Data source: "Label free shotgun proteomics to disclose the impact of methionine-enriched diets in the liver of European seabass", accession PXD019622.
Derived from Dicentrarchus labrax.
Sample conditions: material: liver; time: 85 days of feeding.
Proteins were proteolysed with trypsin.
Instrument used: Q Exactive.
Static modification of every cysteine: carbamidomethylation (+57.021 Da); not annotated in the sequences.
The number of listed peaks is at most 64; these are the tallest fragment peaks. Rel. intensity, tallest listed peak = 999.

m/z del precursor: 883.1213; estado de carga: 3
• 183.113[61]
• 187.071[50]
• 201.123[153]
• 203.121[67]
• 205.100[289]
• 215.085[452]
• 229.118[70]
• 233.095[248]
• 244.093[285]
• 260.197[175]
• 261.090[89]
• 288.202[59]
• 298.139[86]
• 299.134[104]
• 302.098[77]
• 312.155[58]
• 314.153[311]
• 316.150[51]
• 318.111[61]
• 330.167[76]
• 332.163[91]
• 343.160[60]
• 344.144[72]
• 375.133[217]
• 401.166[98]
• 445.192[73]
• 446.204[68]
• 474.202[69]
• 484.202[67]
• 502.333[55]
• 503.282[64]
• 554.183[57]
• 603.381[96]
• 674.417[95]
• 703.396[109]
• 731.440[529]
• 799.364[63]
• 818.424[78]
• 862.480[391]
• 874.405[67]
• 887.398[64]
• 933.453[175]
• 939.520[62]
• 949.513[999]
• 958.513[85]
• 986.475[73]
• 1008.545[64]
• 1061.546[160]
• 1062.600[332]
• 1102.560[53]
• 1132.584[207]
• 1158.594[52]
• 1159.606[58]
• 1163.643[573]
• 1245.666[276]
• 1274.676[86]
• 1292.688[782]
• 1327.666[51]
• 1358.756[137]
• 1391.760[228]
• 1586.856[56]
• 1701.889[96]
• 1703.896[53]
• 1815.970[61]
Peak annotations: 260.197 is y2 +IK | 503.282 is y5 +GAD | 703.396 is y7 +LS | 818.424 is y8 +D | 933.453 is y9 +D | 1061.546 is y10 +K | 1132.584 is y11 +A | 1245.666 is y12 +L | 1358.756 is y13 +I | 1586.856 is y15 +DL | 1701.889 is y16 +D | 958.513 is y18(2+) +TL | 1158.594 is y22(2+) | 233.095 is b2 +MT | 332.163 is b3 +V | 949.513 is y18-18(2+) | 215.085 is b2-18 | 314.153 is b3-18 | 205.100 is a2 | 183.113 is internal TV-18 | 187.071 is internal AD | 201.123 is internal TV | 229.118 is internal LD | 244.093 is internal GAD | 298.139 is internal DVT-18 | 302.098 is internal ADD | 312.155 is internal TLD-18 | 316.150 is internal DVT | 330.167 is internal TLD | 344.144 is internal LDD | 401.166 is internal VADD | 445.192 is internal TLDD
Top candidate: MTVADDVTLDDLILAKDDLSGADIK
Match confidence: 99%
Competing matches: none
Modified residues: none; Calculated monoisotopic mass: 2646.3310 Da; Precursor error: +4.2 ppm; Intensity explained: 53%; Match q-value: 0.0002; Protein match: 26S proteasome regulatory subunit 4 (PSMC1, A0A8P4GJ19); Position in protein: 355-379; Taxon: Dicentrarchus labrax; Precursor neutral mass: 2646.342 Da